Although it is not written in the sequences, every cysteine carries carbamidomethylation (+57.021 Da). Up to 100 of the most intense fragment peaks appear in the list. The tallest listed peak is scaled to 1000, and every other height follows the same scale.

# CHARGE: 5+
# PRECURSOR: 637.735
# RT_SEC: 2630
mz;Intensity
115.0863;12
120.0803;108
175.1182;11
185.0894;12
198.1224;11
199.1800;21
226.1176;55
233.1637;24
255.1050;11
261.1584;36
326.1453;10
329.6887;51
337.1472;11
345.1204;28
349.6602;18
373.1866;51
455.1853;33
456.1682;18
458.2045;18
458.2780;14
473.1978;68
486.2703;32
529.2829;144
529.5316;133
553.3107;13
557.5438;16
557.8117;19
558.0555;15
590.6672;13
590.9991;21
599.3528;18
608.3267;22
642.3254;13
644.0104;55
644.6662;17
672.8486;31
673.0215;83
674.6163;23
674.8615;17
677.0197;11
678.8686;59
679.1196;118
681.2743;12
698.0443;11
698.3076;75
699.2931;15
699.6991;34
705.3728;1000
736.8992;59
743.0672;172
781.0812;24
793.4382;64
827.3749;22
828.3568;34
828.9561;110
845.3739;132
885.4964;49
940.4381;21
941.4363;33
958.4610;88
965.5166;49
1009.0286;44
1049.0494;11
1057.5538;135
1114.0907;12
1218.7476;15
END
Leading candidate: AGNTEPQFIIPSCIAIKESAKVGDQAQRR (99%)
Modified residues: only the fixed ones
Elemental formula: C136H226N42O44S
Matched intensity: 77%
Protein match: Actin-related protein 3 (ACTR3, P61158)
Residues: 22-50
Residues the ladder does not order: A1-E5, P6-Q7, S19-D24, Q25-R28
Annotated peaks:
ion	m/z
imm(F)	120.0803
y1	175.1182
int(PS)	185.0894
int(PQ-CO)	198.1224
int(PQ)	226.1176
int(FI-CO)	233.1637
int(FI)	261.1584
b4-H2O	326.1453
y5²⁺	329.6887
int(PSC)	345.1204
int(PQF)	373.1866
b5-H2O	455.1853
b5-NH3	456.1682
int(IPSC)	458.2045
b5	473.1978
int(PQFI)	486.2703
y16³⁺	590.6672
y16³⁺+i	590.9991
int(PQFII)	599.3528
y11²⁺	608.3267
int(PSCIAI)	642.3254
y17³⁺	644.0104
y12²⁺	672.8486
y18³⁺	673.0215
b7-NH3	681.2743
b7	698.3076
y19³⁺	705.3728
y13²⁺	736.8992
y20³⁺	743.0672
y14²⁺	793.4382
y15²⁺	828.9561
b8	845.3739
y16²⁺	885.4964
b9-NH3	941.4363
b9	958.4610
y17²⁺	965.5166
y18²⁺	1009.0286
y19-NH3²⁺	1049.0494
y19²⁺	1057.5538
y20²⁺	1114.0907

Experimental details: Source species: Homo sapiens. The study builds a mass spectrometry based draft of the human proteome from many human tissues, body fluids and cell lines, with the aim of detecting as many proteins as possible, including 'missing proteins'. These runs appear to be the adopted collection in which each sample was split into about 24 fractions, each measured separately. The fragmentation method was HCD.